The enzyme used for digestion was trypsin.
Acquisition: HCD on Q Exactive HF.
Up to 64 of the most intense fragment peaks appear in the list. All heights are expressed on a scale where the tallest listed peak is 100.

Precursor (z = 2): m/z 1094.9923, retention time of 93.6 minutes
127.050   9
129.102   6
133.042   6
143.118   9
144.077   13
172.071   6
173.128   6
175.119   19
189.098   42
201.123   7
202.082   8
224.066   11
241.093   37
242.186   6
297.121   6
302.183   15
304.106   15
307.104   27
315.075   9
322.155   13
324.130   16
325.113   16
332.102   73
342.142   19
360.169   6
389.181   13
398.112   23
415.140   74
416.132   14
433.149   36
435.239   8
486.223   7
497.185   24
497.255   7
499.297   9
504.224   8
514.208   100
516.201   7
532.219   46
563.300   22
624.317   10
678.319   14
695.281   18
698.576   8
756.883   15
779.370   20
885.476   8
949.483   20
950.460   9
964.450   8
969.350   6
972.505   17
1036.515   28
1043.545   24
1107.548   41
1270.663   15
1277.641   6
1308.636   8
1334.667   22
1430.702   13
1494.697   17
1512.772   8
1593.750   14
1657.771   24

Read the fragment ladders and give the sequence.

Precursor m/z = 1094.9923, charge = 2+, neutral mass = 2187.970 Da.

Here is the y series, read from the C-terminus and starting from water plus a proton (19.018):
y1 175.119: +156.101 = R
y2 322.155: +147.036 = M(+15.99)
y3 435.239: +113.084 = L/I
y4 563.300: +128.061 = Q
y5 678.319: +115.019 = D
y6 779.370: +101.051 = T
y8 949.483: +170.113 = possibly A + V, or G + L/I
y9 1036.515: +87.032 = S
y10 1107.548: +71.033 = A
y12 1277.641: +170.093 = possibly A + V, or G + L/I
y13 1334.667: +57.026 = G
y14 1494.697: +160.030 = C(+57.02)
y15 1657.771: +163.074 = Y
How far from the last y ion to MH+? 531.21 = unidentified residues

b series, reading in from the N-terminus, initial value a proton (1.007):
b1 172.071: +171.064 = N with the terminal +57.02
b2 332.102: +160.031 = C(+57.02)
b3 433.149: +101.047 = T
b4 532.219: +99.070 = V
b5 695.281: +163.062 = Y
b? 969.350: +274.069 = possibly C(+57.02) + N

b 969.350 plus y 1277.641 differs from the neutral mass plus two protons by 57.01 = G
b 969.350 plus y 1107.548 differs from the neutral mass plus two protons by 113.09 = L/I

From these steps alone: [Carbamidomethyl]-NC[Carbamidomethyl]TVYC[Carbamidomethyl]GGLAS{170.113}TDQLM[Oxidation]R. Mass does not tell L from I, so L stands for either.

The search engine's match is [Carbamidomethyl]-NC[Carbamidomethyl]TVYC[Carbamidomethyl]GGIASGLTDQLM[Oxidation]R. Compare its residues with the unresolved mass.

170.113 = GL (calculated 170.106)
The whole peptide comes to 2187.971 Da, against 2187.970 measured.

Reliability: highly likely
Ions assigned: immonium C(cam) (133.042), a1 (144.077), b1 (172.071), internal-TV-CO (173.128), y1 (175.119), internal-TV (201.123), a2 (304.106), b2-NH3 (315.075), y2 (322.155), b2 (332.102), b3-H2O (415.140), b3-NH3 (416.132), b3 (433.149), y3 (435.239), y4-CH4SO (499.297), a4 (504.224), b4-H2O (514.208), b4 (532.219), y4 (563.300), y5 (678.319), b5 (695.281), y6 (779.370), y8-CH4SO (885.476), y8 (949.483), b8 (969.350), y9-CH4SO (972.505), y9 (1036.515), y10-CH4SO (1043.545), y10 (1107.548), y12 (1277.641), y13 (1334.667), y14-CH4SO (1430.702), y14 (1494.697), y15 (1657.771)